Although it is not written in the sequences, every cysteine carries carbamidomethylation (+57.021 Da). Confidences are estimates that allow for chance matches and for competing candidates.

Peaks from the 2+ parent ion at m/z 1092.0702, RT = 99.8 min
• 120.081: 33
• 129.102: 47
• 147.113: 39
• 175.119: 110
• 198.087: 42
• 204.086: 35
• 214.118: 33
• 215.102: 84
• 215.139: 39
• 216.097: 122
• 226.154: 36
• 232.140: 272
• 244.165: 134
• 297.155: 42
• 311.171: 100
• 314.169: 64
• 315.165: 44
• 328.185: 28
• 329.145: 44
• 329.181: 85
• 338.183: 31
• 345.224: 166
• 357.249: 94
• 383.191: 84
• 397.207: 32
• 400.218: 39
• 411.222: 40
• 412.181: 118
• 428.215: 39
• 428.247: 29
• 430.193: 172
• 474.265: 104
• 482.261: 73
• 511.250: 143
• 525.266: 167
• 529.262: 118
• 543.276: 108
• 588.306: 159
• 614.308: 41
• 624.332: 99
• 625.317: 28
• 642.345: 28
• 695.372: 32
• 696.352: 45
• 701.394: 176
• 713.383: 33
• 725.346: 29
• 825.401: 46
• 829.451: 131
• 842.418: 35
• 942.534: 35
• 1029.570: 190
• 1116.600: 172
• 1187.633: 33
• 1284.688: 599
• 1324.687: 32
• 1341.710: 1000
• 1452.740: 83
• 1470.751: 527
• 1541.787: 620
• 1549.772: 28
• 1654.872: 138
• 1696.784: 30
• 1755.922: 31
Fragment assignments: y1 +R 175.119, y2 +G 232.140, y3 +I 345.224, y4 +E 474.265, y5 +N 588.306, y6 +L 701.394, y7 +Q 829.451, y8 +L 942.534, y9 +S 1029.570, y10 +S 1116.600, y11 +A 1187.633, y12 +P 1284.688, y13 +G 1341.710, y14 +E 1470.751, y15 +A 1541.787, y16 +L 1654.872, y17 +T 1755.922, b2 +VD 215.102, b3 +V 314.169, b4 +N 428.215, b5 +T 529.262, b6 +L 642.345, b7 +A 713.383, b8 +E 842.418, y13-NH3 1324.687, y14-H2O 1452.740, b5-H2O 511.250, b6-H2O 624.332, b6-NH3 625.317, b7-H2O 695.372, b7-NH3 696.352, b8-NH3 825.401, a4 400.218, int. NT-H2O 198.087, int. VN 214.118, int. TL 215.139, int. NT 216.097, int. VNT-H2O 297.155, int. NTL-H2O 311.171, int. VNT 315.165, int. DVN 329.145, int. NTL 329.181, int. VNTL 428.247, int. DVNT 430.193
Candidate sequences: {"VDVNTLAEGPASSLQLNEIGR": "99%"}
Modifications: none
Monoisotopic mass: 2182.1230 Da
Error: +1.3 ppm
Residues the ladder does not order: V1-D2

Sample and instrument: Protein digestion was performed with trypsin. The mass spectrometer was Q Exactive HF.